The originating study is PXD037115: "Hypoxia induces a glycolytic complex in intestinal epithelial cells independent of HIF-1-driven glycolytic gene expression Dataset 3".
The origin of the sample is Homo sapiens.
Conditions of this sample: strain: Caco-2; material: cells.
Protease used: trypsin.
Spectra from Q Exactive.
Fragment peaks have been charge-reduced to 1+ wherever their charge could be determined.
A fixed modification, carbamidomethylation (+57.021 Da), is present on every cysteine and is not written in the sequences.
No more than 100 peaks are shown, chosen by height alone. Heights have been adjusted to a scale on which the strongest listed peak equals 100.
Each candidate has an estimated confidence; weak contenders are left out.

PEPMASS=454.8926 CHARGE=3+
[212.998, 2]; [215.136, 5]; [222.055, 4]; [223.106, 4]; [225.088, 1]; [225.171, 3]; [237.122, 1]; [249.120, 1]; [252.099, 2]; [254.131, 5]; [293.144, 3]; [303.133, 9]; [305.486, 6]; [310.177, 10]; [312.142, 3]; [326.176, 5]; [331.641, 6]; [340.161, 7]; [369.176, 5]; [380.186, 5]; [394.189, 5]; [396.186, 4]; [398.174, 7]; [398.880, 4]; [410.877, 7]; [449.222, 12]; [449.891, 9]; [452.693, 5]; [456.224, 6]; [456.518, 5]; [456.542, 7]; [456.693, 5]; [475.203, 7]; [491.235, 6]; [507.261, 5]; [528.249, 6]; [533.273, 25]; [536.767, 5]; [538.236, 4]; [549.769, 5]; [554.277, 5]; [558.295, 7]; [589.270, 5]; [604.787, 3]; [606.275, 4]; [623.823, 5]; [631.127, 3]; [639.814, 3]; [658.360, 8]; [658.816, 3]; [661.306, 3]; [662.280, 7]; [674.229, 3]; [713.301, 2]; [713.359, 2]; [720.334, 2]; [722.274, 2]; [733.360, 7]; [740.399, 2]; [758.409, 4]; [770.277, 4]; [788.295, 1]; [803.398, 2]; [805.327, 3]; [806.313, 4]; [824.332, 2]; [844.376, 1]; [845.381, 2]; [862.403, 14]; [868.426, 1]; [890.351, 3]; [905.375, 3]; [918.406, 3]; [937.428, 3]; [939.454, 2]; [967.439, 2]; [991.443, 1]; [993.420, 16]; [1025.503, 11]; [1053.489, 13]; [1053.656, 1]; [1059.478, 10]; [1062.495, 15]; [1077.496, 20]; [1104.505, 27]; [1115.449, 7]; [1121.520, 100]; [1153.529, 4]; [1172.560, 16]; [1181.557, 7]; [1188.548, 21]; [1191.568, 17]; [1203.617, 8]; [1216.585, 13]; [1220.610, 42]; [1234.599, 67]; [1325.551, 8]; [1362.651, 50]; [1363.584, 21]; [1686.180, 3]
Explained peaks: none made
Match: unidentified
Observed mass: 1361.656 Da